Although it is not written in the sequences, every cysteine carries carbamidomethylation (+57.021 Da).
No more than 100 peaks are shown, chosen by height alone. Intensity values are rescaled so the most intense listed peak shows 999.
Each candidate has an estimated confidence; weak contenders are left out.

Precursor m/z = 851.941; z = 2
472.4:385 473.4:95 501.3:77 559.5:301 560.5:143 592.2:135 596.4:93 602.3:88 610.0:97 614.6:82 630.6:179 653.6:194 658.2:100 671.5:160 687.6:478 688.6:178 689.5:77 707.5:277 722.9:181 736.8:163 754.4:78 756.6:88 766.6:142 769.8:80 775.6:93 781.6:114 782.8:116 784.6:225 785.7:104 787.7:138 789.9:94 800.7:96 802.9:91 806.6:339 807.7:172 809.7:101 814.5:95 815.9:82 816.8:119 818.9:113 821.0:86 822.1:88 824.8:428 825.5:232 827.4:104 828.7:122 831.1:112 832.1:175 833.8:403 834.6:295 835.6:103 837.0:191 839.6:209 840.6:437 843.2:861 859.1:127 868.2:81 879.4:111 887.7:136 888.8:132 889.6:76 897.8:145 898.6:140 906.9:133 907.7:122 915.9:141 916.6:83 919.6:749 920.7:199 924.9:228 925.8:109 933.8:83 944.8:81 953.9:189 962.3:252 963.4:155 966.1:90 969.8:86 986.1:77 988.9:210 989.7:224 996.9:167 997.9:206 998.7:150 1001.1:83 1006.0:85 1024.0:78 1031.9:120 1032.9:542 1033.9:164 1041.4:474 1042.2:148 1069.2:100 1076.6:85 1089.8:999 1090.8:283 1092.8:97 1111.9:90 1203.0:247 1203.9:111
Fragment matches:
y(6) 707.5
y(7) +V 806.6
y(8) +L 919.6
y(10) +GI 1089.8
b(4) 501.3
b(6) +LG 671.5
b(7) +I 784.6
b(10) +LVD 1111.9
b(7)-H2O 766.6
precursor-H2O 2+ 843.2
b(7) M+1 785.7
y(7) M+1 807.7
y(8) M+1 920.7
y(10) M+1 1090.8
Shortlist:
#1 EEELLGILVDDDSKK - 99%
Mods: none
Formula: C73H123N17O29
Share of listed intensity explained: 26%
Bonds covered: 7 of 14
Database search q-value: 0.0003
Species: Selaginella moellendorffii
Measured neutral mass: 1701.867 Da
Order not shown by the fragments: E1-L4, D11-K15

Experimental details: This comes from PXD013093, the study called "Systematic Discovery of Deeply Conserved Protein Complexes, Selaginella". Species of origin: Selaginella moellendorffii. Recorded for this sample: run type: fraction series; material: green tissue; extract: native protein extract, size exclusion chromatography; fraction: SEC fraction 30. Digestion protease: trypsin. MS/MS acquired on Orbitrap Fusion Lumos. Expect fragment mass errors of up to 0.5 m/z.